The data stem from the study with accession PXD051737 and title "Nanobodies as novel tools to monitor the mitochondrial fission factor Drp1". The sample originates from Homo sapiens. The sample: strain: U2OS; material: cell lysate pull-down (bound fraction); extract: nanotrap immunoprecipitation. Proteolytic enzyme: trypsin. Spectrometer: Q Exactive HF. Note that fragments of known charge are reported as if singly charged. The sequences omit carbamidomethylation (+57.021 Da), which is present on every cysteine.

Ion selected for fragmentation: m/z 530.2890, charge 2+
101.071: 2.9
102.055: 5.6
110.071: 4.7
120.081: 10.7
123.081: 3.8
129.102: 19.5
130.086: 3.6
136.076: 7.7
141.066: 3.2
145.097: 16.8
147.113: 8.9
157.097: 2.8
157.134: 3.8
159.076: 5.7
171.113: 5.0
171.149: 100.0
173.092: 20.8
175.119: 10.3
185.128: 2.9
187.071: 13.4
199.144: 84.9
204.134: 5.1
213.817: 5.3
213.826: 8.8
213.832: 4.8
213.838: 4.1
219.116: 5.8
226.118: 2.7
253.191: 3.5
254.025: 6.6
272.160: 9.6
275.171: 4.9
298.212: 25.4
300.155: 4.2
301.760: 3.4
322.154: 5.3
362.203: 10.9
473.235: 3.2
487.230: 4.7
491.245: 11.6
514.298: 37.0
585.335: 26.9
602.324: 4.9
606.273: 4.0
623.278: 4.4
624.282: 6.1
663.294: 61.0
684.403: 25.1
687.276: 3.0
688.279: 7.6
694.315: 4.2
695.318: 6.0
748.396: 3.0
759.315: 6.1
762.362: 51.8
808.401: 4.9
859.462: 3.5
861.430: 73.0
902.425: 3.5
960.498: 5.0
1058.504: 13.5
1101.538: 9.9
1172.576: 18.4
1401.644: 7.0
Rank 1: VVVVGDQ(deam)SAGK
Chance of being right: 0.99
Mods: deamidation on Q7 | Calculated monoisotopic mass: 1058.5608 Da | Mass error: +2.5 ppm | Explained intensity: 57% | Bonds covered: 10 of 10 | From protein: Dynamin-like GTPase OPA1, mitochondrial (OPA1, O60313) | Protein positions: 291-301 | Taxon: Homo sapiens | Order not shown by the fragments: none
Fragment annotation:
171.149	a2
199.144	b2
861.430	y9
663.294	y7
762.362	y8
298.212	b3
129.102	y1-H2O
491.245	y5
362.203	y4
147.113	y1
159.076	SA internal
204.134	y2
960.498	y10
275.171	y3
606.273	y6
130.086	y1-NH3
473.235	y5-H2O
141.066	SA-H2O internal
157.097	VG internal